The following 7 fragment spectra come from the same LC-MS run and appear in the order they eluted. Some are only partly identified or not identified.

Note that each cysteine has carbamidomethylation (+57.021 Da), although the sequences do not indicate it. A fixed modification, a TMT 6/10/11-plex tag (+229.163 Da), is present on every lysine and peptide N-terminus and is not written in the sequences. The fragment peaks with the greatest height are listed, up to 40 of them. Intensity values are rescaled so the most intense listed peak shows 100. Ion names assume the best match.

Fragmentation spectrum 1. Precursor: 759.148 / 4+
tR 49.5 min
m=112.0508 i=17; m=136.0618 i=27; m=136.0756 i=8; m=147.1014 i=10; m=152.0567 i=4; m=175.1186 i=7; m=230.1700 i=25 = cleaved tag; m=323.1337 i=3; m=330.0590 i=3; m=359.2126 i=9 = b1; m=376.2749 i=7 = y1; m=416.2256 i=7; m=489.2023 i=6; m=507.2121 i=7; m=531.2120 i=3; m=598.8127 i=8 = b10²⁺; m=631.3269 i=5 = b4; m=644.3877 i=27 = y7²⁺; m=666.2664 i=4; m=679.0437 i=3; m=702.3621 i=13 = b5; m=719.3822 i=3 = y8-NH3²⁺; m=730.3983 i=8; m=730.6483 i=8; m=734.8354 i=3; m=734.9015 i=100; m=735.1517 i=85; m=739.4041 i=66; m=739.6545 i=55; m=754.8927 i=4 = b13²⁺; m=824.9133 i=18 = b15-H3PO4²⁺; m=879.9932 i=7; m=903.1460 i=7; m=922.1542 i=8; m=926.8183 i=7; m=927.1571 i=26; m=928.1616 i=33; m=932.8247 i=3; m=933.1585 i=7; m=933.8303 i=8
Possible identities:
1. ENSAAPSPGRPQSAS[Phospho]PAKEEQK (80%)
2. something else (20%)
Neutral mass: 3032.563 Da

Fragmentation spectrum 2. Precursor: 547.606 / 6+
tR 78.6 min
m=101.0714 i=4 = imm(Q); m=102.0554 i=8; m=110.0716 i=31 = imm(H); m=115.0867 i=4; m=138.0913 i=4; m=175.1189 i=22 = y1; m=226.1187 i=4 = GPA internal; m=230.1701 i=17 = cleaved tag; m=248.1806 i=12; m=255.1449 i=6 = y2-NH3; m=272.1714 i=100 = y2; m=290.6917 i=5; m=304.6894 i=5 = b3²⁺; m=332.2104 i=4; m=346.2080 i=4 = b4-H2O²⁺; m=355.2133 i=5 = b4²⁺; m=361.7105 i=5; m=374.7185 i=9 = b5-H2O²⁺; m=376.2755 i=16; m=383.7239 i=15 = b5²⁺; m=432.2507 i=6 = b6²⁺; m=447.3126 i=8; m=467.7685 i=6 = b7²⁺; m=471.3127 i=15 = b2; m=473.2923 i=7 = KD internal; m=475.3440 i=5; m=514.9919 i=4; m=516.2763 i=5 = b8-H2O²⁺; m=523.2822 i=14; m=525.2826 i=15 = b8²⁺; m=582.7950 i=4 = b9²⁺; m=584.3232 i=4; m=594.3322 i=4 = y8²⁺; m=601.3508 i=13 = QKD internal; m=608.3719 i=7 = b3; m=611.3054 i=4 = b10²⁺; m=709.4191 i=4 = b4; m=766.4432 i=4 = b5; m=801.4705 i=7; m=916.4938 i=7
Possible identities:
1. LQHTGPADDGATRS[Phospho]PS[Phospho]IDSIQKDPR (45%)
2. LQHTGPADDGAT[Phospho]RS[Phospho]PSIDSIQKDPR (25%)
3. LQHTGPADDGATRS[Phospho]PSIDS[Phospho]IQKDPR (15%)
4. LQHTGPADDGAT[Phospho]RSPS[Phospho]IDSIQKDPR (5%)
Organism: Mus musculus
Neutral mass: 3279.592 Da

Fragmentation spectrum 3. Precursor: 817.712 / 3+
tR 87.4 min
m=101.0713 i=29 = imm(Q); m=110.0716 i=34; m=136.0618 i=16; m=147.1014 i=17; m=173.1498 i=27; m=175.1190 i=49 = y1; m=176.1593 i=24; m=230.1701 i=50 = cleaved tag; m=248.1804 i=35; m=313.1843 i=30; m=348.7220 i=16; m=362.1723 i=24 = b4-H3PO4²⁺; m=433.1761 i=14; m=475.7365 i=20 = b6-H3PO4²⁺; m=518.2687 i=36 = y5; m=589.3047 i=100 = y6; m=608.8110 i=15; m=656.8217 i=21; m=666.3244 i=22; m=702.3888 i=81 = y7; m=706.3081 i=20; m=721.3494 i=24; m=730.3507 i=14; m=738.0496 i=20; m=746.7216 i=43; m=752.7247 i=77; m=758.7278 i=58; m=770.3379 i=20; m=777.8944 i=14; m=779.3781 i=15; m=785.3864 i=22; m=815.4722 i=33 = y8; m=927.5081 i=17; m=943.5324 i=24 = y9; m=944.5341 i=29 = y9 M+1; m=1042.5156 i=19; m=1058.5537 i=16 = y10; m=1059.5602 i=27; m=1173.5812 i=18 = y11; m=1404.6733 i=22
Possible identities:
1. S[Phospho]RTS[Phospho]VQTEDDQLIAGQSAR (45%)
2. SRT[Phospho]S[Phospho]VQTEDDQLIAGQSAR (40%)
3. S[Phospho]RT[Phospho]SVQTEDDQLIAGQSAR (15%)
Neutral mass: 2450.114 Da

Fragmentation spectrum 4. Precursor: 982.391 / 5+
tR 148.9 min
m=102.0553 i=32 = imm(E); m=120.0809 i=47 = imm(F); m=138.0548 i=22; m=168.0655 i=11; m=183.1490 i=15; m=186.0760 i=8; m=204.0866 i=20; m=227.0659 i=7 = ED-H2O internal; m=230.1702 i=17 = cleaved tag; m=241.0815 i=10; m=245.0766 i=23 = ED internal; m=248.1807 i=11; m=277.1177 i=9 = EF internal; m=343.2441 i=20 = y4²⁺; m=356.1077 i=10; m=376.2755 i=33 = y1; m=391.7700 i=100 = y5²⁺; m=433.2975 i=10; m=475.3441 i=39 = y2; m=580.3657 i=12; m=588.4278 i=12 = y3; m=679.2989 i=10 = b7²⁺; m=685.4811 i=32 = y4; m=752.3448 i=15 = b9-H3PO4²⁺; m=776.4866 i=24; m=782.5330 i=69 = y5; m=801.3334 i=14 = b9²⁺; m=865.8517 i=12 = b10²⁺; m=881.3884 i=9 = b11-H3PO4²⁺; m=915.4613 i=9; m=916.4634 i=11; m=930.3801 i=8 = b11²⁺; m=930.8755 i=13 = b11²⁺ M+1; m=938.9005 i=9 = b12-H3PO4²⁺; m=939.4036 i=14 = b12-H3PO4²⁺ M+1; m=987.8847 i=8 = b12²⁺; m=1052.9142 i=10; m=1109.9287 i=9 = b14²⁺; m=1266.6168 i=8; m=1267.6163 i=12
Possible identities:
1. KEDS[Phospho]DEDEDEEDEDDS[Phospho]DEDEDDEEEDEFEPPIVK (90%)
PTMs: phosphorylation on S4 and phosphorylation on S16
Organism: Mus musculus
Neutral mass: 4906.919 Da

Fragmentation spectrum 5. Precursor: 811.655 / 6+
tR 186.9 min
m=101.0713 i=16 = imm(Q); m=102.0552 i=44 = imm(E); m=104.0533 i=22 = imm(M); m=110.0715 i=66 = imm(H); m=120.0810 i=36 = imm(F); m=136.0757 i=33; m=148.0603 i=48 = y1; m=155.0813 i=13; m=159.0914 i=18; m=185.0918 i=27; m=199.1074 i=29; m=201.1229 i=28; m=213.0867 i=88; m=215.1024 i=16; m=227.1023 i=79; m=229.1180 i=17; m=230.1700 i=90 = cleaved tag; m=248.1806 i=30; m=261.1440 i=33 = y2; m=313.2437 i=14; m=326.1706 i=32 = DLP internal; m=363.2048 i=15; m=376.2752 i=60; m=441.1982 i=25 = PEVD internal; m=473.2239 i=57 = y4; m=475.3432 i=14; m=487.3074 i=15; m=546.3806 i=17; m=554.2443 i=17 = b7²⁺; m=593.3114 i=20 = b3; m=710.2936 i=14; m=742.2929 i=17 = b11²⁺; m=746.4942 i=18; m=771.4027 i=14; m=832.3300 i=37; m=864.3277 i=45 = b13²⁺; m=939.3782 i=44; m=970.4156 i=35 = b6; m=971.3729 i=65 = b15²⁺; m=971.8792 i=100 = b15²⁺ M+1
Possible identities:
1. FSEMMDHM[Oxidation]GGDEDVDLPEVDGADDDS[Phospho]QDS[Phospho]DDEKMPDLE (60%)
2. something else (40%)
Neutral mass: 4863.886 Da

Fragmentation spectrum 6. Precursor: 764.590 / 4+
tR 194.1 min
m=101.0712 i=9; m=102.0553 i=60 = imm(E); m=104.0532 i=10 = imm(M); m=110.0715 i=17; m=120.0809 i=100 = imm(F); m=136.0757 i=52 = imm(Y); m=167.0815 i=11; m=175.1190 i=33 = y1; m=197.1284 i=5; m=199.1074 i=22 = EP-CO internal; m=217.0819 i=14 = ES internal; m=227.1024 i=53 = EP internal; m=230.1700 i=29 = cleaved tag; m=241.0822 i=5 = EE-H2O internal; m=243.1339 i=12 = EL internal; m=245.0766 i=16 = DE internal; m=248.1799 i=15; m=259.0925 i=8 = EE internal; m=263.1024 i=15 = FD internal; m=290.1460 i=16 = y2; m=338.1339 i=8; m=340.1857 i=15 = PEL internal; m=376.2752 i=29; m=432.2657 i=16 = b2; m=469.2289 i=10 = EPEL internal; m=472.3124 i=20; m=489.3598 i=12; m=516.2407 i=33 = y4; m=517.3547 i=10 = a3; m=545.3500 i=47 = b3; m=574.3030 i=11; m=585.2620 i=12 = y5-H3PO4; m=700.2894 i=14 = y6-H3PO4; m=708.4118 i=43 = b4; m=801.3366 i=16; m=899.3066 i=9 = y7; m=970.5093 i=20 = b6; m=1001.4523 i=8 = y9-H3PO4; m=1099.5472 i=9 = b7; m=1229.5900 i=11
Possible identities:
1. TTLYFDEEPELEMESLTDS[Phospho]PEDR (99%)
PTMs: phosphorylation on S19
Organism: Mus musculus
Neutral mass: 3054.331 Da

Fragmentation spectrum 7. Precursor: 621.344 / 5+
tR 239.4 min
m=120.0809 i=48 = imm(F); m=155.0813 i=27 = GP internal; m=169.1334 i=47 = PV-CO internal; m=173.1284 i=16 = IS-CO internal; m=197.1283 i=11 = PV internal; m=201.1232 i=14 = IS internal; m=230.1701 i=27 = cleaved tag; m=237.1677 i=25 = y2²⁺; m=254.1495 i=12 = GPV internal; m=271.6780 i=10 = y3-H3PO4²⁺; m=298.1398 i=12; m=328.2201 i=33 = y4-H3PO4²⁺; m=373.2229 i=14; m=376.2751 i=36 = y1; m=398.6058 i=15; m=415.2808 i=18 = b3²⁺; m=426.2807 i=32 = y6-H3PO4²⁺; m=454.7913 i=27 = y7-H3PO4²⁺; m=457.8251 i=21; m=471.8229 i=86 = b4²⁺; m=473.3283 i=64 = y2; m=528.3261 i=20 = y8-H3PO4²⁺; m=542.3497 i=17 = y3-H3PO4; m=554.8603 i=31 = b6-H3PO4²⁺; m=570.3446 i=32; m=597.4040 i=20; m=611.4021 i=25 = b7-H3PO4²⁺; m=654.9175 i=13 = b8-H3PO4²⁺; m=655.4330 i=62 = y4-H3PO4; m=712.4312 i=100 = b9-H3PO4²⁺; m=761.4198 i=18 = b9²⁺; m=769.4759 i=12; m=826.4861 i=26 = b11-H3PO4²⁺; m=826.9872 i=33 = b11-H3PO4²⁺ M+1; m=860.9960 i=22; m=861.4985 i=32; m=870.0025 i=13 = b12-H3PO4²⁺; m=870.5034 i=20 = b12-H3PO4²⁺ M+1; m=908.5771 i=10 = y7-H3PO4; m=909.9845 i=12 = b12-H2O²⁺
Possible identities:
1. IEKLPS[Phospho]ISDLDSIFGPVLS[Phospho]PK (98%)
PTMs: phosphorylation on S6 and phosphorylation on S19
Organism: Mus musculus
Neutral mass: 3101.684 Da

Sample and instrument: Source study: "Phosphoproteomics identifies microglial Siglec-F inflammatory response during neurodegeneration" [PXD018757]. Sample organism: Mus musculus. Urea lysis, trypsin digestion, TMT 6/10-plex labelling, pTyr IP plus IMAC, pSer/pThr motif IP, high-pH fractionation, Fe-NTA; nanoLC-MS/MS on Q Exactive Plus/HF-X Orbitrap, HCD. Sample conditions: method: TMT labelled, phosphopeptide enrichment, LC-MS/MS. Proteins were subjected to digestion with trypsin. For these spectra the fragmentation method was HCD.